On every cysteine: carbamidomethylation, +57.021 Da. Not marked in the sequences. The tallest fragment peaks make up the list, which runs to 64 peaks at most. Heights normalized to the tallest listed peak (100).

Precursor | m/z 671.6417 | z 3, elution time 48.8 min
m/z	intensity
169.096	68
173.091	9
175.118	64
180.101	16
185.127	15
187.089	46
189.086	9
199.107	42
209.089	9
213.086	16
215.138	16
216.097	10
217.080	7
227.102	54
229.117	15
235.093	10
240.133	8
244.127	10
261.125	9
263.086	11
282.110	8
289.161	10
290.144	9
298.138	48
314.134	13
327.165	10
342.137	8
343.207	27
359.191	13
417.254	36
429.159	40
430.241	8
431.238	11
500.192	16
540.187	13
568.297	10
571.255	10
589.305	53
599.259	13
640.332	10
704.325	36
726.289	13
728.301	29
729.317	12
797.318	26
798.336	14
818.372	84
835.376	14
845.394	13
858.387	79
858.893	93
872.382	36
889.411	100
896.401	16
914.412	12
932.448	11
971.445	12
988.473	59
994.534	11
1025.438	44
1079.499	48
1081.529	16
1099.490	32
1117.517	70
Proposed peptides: {"APEPDTDAVEVANDGDNKR": "99%"}
Calculated monoisotopic mass: 2011.9083 Da
Cleavages seen: 13 of 18
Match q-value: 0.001
Identified fragments:
ion	m/z
b2	169.096
y1	175.118
internal DT-CO	189.086
internal PE-CO	199.107
internal PE-H2O	209.089
internal PD	213.086
internal DT	217.080
internal PE	227.102
internal VE	229.117
b3	298.138
internal PDT	314.134
y3	417.254
internal PDTD	429.159
internal PDTDA	500.192
y5	589.305
y6	704.325
b7	726.289
b8	797.318
y7	818.372
y16²⁺	858.387
y16²⁺ isotope	858.893
y8-NH3	872.382
y8	889.411
b9	896.401
y17-NH3²⁺	914.412
y18²⁺	971.445
y9	988.473
b10	1025.438
y10-H2O	1099.490
y10	1117.517

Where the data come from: The digesting enzyme was trypsin. Instrument of acquisition: Q Exactive.